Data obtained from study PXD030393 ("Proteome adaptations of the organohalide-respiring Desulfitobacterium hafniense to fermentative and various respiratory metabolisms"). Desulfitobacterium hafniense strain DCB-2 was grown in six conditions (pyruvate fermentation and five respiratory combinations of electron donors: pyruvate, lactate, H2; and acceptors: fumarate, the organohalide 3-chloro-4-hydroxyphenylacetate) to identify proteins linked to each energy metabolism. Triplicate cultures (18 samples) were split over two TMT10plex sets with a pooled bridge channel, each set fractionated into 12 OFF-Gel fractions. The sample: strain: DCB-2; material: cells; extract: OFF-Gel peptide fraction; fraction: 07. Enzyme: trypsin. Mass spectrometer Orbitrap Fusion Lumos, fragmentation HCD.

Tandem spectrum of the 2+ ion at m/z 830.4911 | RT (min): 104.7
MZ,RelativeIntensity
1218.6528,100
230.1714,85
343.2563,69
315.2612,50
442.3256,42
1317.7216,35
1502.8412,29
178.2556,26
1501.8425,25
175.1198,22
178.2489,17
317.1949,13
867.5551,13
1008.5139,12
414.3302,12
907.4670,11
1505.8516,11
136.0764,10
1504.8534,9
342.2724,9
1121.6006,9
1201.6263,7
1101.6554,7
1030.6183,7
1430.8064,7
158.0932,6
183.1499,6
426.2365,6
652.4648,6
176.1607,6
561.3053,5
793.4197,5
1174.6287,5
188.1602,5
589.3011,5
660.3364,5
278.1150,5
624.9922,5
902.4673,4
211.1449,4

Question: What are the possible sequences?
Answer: (+229.16)-IVPLTNYALEAAR (very strong, 99%)

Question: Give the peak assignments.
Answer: y11 1218.6528; tag ion 230.1714; b1 343.2563; a1 315.2612; b2 442.3256; y12 1317.7216; y1 175.1198; y3 317.1949; b6 867.5551; y9 1008.5139; a2 414.3302; y8 907.4670; Imm-Y 136.0764; y10 1121.6006; y11-17 1201.6263; b8 1101.6554; b7 1030.6183; y1-17 158.0932; int. PL-28 183.1499; int. PLTN 426.2365; b4 652.4648; y10^2 561.3053; y7 793.4197; int. PLTNY 589.3011; int. PLTNYA 660.3364; int. NY 278.1150; int. PL 211.1449

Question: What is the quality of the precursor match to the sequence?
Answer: Error in ppm: +7.1 (calculated m/z 830.4852).